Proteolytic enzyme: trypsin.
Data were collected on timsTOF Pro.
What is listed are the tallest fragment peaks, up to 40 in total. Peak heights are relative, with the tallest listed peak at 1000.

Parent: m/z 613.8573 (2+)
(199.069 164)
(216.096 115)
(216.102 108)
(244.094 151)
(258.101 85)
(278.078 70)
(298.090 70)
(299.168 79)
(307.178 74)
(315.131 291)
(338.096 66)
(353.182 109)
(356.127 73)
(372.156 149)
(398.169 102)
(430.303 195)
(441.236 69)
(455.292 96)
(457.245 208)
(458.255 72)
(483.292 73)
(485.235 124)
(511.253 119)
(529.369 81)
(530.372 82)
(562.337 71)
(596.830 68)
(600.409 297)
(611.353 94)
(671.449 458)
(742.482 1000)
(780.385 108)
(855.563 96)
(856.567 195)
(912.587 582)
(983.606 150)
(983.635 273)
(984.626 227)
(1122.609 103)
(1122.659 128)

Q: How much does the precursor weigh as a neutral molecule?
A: 1225.700 Da, obtained as 2 × (m/z − 1.00728).

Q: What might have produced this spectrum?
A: NEAGIAAAVGILK, 99%

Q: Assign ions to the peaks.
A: 216.096 is a2+, 244.094 is b2+, 315.131 is b3+, 372.156 is b4+, 430.303 is y4+, 457.245 is a5+, 485.235 is b5+, 529.369 is y5+, 600.409 is y6+, 671.449 is y7+, 742.482 is y8+, 780.385 is b9-NH3+, 855.563 is y9+, 912.587 is y10+, 983.635 is y11+

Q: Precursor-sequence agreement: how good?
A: Calculation gives m/z 613.8588, hence an error of -2.4 ppm.

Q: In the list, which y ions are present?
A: y4, y5, y6, y7, y8, y9, y10 and y11.

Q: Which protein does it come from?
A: D-lactate dehydrogenase (cytochrome) (BruAb1_1405, Q57C99), residues 12 to 24.